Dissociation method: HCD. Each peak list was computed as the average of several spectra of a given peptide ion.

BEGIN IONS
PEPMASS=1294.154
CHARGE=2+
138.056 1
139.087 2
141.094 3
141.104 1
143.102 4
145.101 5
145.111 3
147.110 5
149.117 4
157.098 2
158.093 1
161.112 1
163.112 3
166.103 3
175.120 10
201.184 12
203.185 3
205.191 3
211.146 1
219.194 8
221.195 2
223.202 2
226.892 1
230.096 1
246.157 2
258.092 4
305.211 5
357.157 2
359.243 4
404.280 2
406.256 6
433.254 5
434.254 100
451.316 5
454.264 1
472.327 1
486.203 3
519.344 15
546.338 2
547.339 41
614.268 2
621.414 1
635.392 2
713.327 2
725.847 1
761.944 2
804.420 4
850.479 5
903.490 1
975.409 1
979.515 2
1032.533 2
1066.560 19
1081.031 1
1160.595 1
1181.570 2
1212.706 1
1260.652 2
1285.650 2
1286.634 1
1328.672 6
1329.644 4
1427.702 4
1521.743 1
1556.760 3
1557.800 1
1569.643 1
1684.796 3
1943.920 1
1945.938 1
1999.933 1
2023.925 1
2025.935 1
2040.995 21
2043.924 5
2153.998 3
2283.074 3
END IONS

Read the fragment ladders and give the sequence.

Precursor at m/z 1294.154 and 2+, hence neutral mass 2586.293 Da.

y ladder from the C-terminus, baseline water + proton = 19.018:
y1 175.120: +156.102 = R
y2 246.157: +71.037 = A
y3 359.243: +113.086 = L/I
y4 472.327: +113.084 = L/I
y5 635.392: +163.065 = Y
y7 850.479: +215.087 = a gap that may be N + T, or Q + S (this step gives no order)
y8 979.515: +129.036 = E
y9 1066.560: +87.045 = S
y10 1181.570: +115.010 = D
y12 1427.702: +246.132 = a gap that may be F + V (this step gives no order)
y14 1684.796: +257.094 = a gap that may be E + Q (this step gives no order)
Interval from the last y ion to the full peptide (MH+): 902.50 = an unread stretch

In the b series, reading runs from the N-terminus and begins at a proton (1.007):
b1 434.254: +433.247 = E with the terminal +304.21
b2 547.339: +113.085 = L/I
b? 804.420: +257.081 = an unread stretch
b? 903.490: +99.070 = V
b? 1032.533: +129.043 = E
b? 1160.595: +128.062 = Q
b? 1521.743: +361.148 = an unread stretch

Partial sequence: (itraq8)-EL[257.081]VEQ[246.132]DSE[215.087]YLLAR. L is written for L/I.

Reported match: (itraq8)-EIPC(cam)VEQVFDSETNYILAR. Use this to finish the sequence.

PC(cam) weighs 257.083, for the gap of 257.081.
VF weighs 246.137, for the gap of 246.132.
TN weighs 215.091, for the gap of 215.087.
Calculated mass 2586.294 Da; observed 2586.293 Da.

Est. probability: 0.99
Peak assignments:
- y1-NH3, 158.093
- y1, 175.120
- internal IP, 211.146
- internal PC(cam)-CO, 230.096
- y2, 246.157
- internal PC(cam), 258.092
- intact tag, 305.211
- internal PC(cam)V, 357.157
- y3, 359.243
- a1, 406.256
- b1, 434.254
- y4, 472.327
- internal PC(cam)VE, 486.203
- a2, 519.344
- b2, 547.339
- internal PC(cam)VEQ, 614.268
- y5, 635.392
- internal PC(cam)VEQV, 713.327
- b4, 804.420
- y7, 850.479
- b5, 903.490
- y8, 979.515
- b6, 1032.533
- y9, 1066.560
- b7, 1160.595
- y10, 1181.570
- p-NH3++, 1285.650
- y11, 1328.672
- y12, 1427.702
- b10, 1521.743
- y14, 1684.796
- y16, 1943.920
- y17-NH3, 2023.925
- y17, 2040.995
- y18, 2153.998